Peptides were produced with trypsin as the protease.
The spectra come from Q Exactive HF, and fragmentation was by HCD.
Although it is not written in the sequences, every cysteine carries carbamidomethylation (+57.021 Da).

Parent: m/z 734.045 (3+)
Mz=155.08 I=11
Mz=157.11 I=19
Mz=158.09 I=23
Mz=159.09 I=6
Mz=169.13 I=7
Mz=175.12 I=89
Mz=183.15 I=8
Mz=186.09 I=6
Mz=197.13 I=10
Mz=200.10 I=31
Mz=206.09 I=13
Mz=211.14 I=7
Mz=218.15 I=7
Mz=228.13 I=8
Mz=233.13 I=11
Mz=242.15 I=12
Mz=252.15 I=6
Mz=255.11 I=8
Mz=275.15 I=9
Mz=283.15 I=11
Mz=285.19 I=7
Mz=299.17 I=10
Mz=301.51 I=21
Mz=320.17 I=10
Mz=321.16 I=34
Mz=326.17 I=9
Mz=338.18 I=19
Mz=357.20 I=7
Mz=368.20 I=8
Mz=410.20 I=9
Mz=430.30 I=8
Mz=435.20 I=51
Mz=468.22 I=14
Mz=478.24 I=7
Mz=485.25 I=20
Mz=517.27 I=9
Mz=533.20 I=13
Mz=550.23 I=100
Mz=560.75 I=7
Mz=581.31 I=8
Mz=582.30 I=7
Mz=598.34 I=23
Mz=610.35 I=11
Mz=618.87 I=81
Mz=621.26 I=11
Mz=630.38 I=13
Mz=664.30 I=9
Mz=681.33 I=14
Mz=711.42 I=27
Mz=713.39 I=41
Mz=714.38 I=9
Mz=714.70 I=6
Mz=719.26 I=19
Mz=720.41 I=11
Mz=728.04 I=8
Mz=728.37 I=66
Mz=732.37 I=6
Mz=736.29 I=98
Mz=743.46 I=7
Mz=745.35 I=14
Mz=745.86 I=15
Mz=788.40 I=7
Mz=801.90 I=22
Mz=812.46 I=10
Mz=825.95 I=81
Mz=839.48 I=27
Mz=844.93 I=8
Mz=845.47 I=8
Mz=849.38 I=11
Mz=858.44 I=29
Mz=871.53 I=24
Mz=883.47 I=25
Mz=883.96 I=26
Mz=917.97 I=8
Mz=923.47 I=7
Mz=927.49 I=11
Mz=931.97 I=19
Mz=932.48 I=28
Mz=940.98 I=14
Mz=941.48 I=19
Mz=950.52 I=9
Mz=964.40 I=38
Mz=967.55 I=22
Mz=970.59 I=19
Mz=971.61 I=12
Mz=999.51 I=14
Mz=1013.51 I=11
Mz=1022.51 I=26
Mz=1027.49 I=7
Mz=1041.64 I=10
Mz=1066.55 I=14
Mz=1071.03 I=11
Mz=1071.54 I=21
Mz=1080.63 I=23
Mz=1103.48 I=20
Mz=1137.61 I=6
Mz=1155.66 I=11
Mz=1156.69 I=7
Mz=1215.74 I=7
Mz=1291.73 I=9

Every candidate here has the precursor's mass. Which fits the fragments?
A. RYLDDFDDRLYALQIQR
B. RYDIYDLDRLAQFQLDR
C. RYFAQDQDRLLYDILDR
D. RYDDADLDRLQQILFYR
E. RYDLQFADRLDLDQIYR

D, i.e. RYDDADLDRLQQILFYR. The b and y ions that match come to 5 for A, 7 for B, 5 for C, 27 for D and 9 for E.

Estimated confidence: 99%
Peak labels: b_4 550.23, b_6 736.29, y_1 175.12, y_9 2+ 618.87, y_13 2+ 825.95, p-NH3 3+ 728.37, b_3 435.20, b_8 964.40, y_2-NH3 321.16, b_14 2+ 858.44, y_15-NH3 2+ 932.48, y_6 839.48, y_5 711.42, y_16 2+ 1022.51, y_14 2+ 883.47, y_8 1080.63, y_4 598.34, y_1-NH3 158.09, y_7 967.55, b_13 2+ 801.90, y_3 485.25, b_9-NH3 1103.48, b_15 2+ 931.97, y_2 338.18, b_6-NH3 719.26, y_15 2+ M+1 941.48, y_1-H2O 157.11, b_12 2+ M+1 745.86, b_12 2+ 745.35, y_15 2+ 940.98, b_11 2+ 681.33, y_3-NH3 468.22, b_4-NH3 533.20, internal LQ 242.15, b_16 2+ 1013.51, y_9-NH3 2+ 610.35, b_5 621.26, b_7 849.38, b_2 320.17, y_7-NH3 950.52, p-H2O 3+ 728.04, y_4-NH3 581.31, b_9 2+ 560.75, b_15-NH3 2+ 923.47